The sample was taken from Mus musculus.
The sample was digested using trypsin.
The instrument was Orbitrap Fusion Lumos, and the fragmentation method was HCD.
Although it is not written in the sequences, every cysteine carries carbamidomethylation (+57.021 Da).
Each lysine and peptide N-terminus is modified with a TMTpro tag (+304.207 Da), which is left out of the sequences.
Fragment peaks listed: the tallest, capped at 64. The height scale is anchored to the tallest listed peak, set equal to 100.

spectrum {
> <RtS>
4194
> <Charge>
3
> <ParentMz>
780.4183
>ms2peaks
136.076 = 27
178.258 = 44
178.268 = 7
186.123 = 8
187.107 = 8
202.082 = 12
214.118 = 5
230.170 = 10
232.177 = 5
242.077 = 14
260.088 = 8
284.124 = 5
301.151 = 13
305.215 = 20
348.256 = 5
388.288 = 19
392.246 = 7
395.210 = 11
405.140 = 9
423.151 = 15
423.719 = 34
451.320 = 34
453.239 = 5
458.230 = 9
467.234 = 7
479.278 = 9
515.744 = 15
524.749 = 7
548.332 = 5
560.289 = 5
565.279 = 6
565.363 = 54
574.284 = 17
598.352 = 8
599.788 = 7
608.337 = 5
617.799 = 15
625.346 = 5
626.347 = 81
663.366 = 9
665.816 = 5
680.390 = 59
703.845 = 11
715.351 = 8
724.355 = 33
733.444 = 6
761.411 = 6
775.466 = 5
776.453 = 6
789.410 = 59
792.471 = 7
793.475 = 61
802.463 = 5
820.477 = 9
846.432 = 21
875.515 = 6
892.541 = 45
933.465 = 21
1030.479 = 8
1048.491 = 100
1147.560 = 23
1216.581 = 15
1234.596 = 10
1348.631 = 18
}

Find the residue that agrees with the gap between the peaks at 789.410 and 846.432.
Taking the difference yields 57.022, in agreement with glycine (G), residue mass 57.021.

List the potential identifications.
SSFYGSDVSNVVLDNK - 99%

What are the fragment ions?
Imm-Y = 136.08, int(NV-CO) = 186.12, int(VS) = 187.11, int(SN) = 202.08, int(NV) = 214.12, int(GSD-H2O) = 242.08, int(GSD) = 260.09, int(VSN) = 301.15, whole tag = 305.22, b1 = 392.25, int(YGSD) = 423.15, y1 = 451.32, b2 = 479.28, y2-NH3 = 548.33, y2 = 565.36, a3 = 598.35, b3-H2O = 608.34, b3 = 626.35, y3-NH3 = 663.37, y3 = 680.39, a4 = 761.41, y4-H2O = 775.47, y4-NH3 = 776.45, b4 = 789.41, y4 = 793.48, b5 = 846.43, y5-NH3 = 875.52, y5 = 892.54, b6 = 933.47, b7-H2O = 1030.48, b7 = 1048.49, b8 = 1147.56, b9-H2O = 1216.58, b9 = 1234.60, b10 = 1348.63

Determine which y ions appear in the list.
y1, y2, y3, y4 and y5.

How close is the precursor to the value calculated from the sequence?
We calculate m/z 780.4173, so the error is +1.2 ppm.

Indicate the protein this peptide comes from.
Trafficking kinesin-binding protein 1 (Trak1, Q6PD31), residues 444 to 459 (not unique: other genes encoding it, 1).

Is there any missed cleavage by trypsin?
None were missed.